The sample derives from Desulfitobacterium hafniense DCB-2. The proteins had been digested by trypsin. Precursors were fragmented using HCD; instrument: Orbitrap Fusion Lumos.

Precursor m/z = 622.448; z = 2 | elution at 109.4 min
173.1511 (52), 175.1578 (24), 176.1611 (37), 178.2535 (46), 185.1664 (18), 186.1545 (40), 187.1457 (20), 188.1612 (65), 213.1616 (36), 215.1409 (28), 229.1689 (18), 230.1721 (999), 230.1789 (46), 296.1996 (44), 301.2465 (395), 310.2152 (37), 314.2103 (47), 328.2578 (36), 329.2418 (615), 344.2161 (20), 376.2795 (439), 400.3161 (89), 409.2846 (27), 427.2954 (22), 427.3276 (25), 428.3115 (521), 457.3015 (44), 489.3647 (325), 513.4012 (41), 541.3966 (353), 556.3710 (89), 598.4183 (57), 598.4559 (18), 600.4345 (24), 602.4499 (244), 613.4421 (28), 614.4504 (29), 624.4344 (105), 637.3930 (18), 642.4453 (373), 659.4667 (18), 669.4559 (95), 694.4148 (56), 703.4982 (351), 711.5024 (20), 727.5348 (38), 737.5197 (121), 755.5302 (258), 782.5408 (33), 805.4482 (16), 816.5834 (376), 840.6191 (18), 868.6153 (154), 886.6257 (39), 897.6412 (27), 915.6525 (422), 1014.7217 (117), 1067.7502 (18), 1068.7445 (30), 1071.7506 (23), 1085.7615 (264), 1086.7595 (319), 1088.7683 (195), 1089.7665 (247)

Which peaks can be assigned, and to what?
185.1664 -> internal VL-CO; 187.1457 -> internal LT-CO; 213.1616 -> internal VL; 215.1409 -> internal LT; 230.1721 -> intact tag; 296.1996 -> internal VLT-H2O; 301.2465 -> a1; 314.2103 -> internal VLT; 329.2418 -> b1; 376.2795 -> y1; 400.3161 -> a2; 427.2954 -> internal VLTL; 428.3115 -> b2; 489.3647 -> y2; 513.4012 -> a3; 541.3966 -> b3; 602.4499 -> y3; 613.4421 -> parent-H2O^2; 614.4504 -> a4; 624.4344 -> b4-H2O; 642.4453 -> b4; 703.4982 -> y4; 727.5348 -> a5; 737.5197 -> b5-H2O; 755.5302 -> b5; 816.5834 -> y5; 840.6191 -> a6; 868.6153 -> b6; 897.6412 -> y6-H2O; 915.6525 -> y6

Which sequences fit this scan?
[+229.1629]-VVLTLLK[+229.1629] (confident, 99%)

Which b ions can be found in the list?
b1, b2, b3, b4, b5 and b6.

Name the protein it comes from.
Ribonuclease 3 (rnc, B8FRR9), residues 171 to 177.